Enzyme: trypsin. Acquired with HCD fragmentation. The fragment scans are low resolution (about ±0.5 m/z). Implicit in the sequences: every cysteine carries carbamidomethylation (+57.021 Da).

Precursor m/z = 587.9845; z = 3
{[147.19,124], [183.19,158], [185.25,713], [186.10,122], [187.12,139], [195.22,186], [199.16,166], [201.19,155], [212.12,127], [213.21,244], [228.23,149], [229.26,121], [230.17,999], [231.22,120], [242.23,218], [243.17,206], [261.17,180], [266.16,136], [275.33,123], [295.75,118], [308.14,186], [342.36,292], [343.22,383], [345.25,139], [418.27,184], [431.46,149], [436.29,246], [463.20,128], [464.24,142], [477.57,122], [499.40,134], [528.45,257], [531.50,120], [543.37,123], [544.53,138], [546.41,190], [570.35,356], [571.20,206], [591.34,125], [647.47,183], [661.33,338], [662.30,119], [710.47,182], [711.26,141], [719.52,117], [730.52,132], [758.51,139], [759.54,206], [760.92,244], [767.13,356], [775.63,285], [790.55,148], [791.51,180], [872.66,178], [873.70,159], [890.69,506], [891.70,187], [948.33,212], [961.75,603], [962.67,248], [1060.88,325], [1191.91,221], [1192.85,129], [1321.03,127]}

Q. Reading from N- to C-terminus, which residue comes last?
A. It is lysine (K).

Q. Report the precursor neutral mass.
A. First m/z − 1.00728, then × 3: 1760.932 Da.

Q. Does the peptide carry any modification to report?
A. Negative.

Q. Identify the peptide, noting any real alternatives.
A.
* TQLVEMVADQTGLTKK, probability 99%

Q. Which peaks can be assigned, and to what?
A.
y1: 147.19
b2-NH3: 213.21
b2: 230.17
y2: 275.33
b3: 343.22
y5-H2O: 528.45
y5: 546.41
y6: 647.47
y12^2+: 661.33
y13^2+: 710.47
y14^2+: 767.13
y7: 775.63
b8: 872.66
y8: 890.69
y8 M+1: 891.70
y9: 961.75
y9 M+1: 962.67
y10: 1060.88
y11: 1191.91
y11 M+1: 1192.85

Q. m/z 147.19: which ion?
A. Identity of m/z 147.19: y1 - the last residue (K), charge 1+.

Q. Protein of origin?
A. DNA-binding protein HU (hup, Q9RZ89), residues 37 to 52.

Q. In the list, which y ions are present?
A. y1, y2, y5, y6, y7, y8, y9, y10, y11, y12, y13 and y14.